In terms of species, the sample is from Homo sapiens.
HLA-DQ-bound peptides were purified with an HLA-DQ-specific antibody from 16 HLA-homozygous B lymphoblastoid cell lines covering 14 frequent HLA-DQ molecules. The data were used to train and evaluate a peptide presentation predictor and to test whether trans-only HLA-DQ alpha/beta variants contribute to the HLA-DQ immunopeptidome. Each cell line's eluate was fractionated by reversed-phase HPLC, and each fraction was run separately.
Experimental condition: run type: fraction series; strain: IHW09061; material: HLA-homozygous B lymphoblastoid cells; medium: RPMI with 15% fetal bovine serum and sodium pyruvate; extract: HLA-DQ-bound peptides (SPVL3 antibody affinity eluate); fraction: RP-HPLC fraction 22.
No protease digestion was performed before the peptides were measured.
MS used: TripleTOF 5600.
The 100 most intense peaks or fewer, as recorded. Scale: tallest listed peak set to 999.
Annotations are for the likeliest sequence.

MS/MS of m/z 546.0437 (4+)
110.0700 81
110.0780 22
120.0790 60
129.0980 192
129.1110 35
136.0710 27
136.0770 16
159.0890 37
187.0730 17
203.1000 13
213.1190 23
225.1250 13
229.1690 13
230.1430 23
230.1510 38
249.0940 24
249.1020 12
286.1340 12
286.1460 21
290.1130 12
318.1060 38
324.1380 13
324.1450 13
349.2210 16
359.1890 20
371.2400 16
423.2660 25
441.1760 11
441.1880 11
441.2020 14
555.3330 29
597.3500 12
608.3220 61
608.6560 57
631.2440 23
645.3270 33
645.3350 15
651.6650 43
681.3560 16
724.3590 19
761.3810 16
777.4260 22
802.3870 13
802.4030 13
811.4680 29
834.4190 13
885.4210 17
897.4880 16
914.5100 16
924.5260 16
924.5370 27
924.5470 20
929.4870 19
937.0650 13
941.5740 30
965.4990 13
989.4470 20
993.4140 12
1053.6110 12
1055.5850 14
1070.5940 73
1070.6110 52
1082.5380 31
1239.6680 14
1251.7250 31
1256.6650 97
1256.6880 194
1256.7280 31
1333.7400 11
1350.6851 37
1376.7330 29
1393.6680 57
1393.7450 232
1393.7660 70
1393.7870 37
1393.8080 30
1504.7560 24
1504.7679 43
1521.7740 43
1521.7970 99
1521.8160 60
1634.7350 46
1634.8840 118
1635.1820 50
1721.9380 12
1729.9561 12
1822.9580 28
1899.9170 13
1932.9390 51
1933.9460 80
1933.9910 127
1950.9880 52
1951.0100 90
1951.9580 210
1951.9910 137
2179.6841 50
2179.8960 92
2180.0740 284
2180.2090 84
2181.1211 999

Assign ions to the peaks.
110.0700 [Imm-H] | 129.1110 [Imm-R] | 159.0890 [Imm-W] | 213.1190 [b2-17] | 230.1430 [y3^2+] | 230.1510 [b2] | 286.1460 [y2-17] | 359.1890 [b3] | 555.3330 [y4-17] | 608.3220 [y15^3+] | 608.6560 [y15^3+ 13C] | 811.4680 [y7-17] | 924.5370 [y8-17] | 941.5740 [y8] | 1070.6110 [y9] | 1239.6680 [y10-17] | 1256.6880 [y10] | 1376.7330 [y11-17] | 1393.6680 [b12-17] | 1393.7450 [y11] | 1504.7679 [y12-17] | 1521.7970 [y12] | 1634.8840 [y13] | 1822.9580 [y15] | 1933.9910 [y16-18] | 1951.9910 [y16] | 2181.1211 [parent]

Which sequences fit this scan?
- TKEGMLQHWELGQALRQR | 99%

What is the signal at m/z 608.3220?
Ion: y15^3+. m/z: 608.3220. Corresponds to the last 15 residues (GMLQHWELGQALRQR), charge 3+.